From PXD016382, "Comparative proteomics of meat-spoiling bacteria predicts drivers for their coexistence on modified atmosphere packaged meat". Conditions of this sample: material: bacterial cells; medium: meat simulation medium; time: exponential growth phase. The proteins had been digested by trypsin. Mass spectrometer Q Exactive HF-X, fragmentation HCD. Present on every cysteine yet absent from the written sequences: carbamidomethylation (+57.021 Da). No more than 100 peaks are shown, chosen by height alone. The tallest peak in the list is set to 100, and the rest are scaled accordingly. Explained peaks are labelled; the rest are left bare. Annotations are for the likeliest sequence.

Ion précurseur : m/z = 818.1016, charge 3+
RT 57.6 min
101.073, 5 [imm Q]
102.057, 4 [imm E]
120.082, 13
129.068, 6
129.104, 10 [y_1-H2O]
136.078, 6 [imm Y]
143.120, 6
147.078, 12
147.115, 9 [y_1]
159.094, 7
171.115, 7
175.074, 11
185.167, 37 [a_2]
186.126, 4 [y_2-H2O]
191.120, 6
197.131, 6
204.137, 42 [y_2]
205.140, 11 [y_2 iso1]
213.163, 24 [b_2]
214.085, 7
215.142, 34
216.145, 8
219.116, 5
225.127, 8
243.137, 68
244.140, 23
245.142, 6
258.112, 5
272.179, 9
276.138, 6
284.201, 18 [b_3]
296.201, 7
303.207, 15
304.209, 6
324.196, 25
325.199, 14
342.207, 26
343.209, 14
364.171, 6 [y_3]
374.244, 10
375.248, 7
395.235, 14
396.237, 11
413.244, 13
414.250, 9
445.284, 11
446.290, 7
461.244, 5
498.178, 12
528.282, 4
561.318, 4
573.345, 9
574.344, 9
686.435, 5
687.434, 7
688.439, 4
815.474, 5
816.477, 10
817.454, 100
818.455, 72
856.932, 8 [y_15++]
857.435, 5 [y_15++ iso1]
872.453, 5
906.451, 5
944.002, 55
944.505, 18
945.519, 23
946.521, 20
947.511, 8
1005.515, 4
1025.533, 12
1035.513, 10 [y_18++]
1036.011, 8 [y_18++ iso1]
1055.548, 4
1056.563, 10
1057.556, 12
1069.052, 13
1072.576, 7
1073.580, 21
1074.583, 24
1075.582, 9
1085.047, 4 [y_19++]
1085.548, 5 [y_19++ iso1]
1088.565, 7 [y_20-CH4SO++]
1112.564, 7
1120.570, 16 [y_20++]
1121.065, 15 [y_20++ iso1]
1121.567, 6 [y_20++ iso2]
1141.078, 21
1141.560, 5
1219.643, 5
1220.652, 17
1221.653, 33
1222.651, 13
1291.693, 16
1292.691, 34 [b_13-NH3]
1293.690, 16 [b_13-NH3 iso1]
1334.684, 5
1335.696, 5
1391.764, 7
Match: VIAVDELGQIVDGDKIM[Oxidation]YICGK
Conf.: very strong
Could also be: n/a
Modified residues: oxidation on M17; Elemental formula: C107H178N26O35S2; Precursor error: +17.9 ppm; Share of listed intensity explained: 22%